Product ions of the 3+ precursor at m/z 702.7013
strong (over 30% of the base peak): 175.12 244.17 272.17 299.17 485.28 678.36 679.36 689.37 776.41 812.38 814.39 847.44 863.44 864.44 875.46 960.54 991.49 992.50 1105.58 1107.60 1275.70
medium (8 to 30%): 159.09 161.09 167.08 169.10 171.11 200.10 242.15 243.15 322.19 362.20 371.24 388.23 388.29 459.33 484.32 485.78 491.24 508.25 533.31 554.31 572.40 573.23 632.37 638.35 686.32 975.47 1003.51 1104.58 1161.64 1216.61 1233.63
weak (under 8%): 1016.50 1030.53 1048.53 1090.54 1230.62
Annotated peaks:
m/z 388.29: y3 +KIK
m/z 459.33: y4 +A
m/z 960.54: y9
m/z 1107.60: y10 +F
m/z 554.31: y10++
m/z 1275.70: y12 +PA
m/z 638.35: y12++
m/z 573.23: b5-NH3
m/z 686.32: b6-NH3
m/z 814.39: b7-NH3
m/z 491.24: b9-H2O++
Top candidate: QMSKDIQPAFSADDIAKIK, probability 0.90
Molecular formula: C92H152N24O30S
Calculated mass: 2105.0827 Da
Cleavages seen: 5 of 18
Protein match: DNA replication licensing factor MCM3 (Mcm3, P25206)
Protein positions: 267-285

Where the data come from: Taxon: Mus musculus. Recorded for this sample: material: nuclear extract; extract: GFP-trap immunoprecipitate. Protein digestion was performed with trypsin. Run on Q Exactive HF-X, fragmented with HCD.